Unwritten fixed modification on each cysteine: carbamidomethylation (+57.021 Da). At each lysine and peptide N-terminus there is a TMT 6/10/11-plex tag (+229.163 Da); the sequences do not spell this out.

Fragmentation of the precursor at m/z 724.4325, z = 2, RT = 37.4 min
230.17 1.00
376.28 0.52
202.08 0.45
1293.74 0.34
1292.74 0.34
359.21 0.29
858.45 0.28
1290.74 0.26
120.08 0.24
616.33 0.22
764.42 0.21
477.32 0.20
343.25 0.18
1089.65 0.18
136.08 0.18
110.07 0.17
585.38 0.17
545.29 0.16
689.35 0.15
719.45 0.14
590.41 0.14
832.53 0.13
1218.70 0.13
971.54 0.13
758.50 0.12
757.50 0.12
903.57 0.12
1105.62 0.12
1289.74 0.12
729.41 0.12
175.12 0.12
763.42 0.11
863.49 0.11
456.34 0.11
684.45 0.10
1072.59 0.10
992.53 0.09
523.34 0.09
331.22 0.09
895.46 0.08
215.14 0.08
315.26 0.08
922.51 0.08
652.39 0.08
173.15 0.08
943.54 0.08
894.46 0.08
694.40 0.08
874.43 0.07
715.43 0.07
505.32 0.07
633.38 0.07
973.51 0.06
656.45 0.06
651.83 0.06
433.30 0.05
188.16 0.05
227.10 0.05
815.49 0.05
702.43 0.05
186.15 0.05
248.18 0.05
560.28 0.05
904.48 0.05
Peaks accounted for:
- y(1)+ +K, 376.28
- y(2)+ +T, 477.32
- y(3)+ +I, 590.41
- y(4)+ +E, 719.45
- y(5)+ +L, 832.53
- y(6)+ +A, 903.57
- y(7)+ +W, 1089.65
- b(1)+ +E, 359.21
- b(2)+ +W, 545.29
- b(3)+ +A, 616.33
- b(4)+ +L, 729.41
- b(5)+ +E, 858.45
- b(6)+ +I, 971.54
- b(7)+ +T, 1072.59
- y(4)-NH3+, 702.43
- a(1)+, 331.22
- a(6)+, 943.54
- precursor-H2O++, 715.43
- cleaved tag, 230.17
Ranking:
#1 EWALEITK, 0.99
Modified residues: only the fixed ones | Monoisotopic mass: 1446.8488 Da | Bond coverage: 7 of 7 | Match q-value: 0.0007 | Measured neutral mass: 1446.850 Da

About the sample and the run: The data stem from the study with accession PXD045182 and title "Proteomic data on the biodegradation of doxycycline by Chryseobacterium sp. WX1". The sample is from Chryseobacterium sp. P567. Sample conditions: strain: WX1; material: cells; time: 24 h; medium: doxycycline degradation medium. Proteolytic enzyme: trypsin. Precursors were fragmented using HCD; instrument: Orbitrap Exploris 480.